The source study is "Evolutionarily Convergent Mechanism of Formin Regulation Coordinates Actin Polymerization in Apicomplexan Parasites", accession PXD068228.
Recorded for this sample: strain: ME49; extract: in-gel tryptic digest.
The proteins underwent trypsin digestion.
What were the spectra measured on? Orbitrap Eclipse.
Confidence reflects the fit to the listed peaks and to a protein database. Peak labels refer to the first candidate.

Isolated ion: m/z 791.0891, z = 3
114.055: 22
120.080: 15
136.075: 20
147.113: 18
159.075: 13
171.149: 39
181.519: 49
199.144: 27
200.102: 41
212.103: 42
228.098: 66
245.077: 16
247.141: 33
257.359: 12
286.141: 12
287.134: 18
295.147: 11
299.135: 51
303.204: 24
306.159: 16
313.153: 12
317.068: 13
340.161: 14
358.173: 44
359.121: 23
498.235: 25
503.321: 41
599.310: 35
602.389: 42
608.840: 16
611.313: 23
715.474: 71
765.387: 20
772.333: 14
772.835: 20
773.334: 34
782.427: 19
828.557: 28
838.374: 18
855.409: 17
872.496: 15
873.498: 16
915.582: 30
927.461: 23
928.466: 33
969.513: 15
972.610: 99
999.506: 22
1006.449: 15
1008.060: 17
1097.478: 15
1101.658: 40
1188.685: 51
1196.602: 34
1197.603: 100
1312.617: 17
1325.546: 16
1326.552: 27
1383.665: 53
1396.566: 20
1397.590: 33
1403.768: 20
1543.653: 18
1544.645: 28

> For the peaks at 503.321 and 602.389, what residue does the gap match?
A residue mass of 99.068, that of valine (V), matches the observed gap of 99.068.

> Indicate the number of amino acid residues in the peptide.
The peptide is 24 residues long.

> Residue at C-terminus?
K, lysine.

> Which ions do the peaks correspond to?
147.113 -> y1, 159.075 -> b2, 212.103 -> b3-H2O, 287.134 -> internal-SAQ, 303.204 -> y3, 313.153 -> internal-PTN, 340.161 -> b4-H2O, 358.173 -> b4, 498.235 -> internal-PTNAN, 503.321 -> y5, 602.389 -> y6, 611.313 -> internal-PTNANL, 715.474 -> y7, 828.557 -> y8, 838.374 -> b9-NH3, 855.409 -> b9, 915.582 -> y9, 972.610 -> y10, 1101.658 -> y11, 1188.685 -> y12, 1403.768 -> y14

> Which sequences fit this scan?
ASAQPTNANLSQSEGSIIVSLGVK
Est. probability: 99%
Alternative assignments: -

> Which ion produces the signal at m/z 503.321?
m/z 503.321 = y5; the last 5 residues (SLGVK), charge 1+.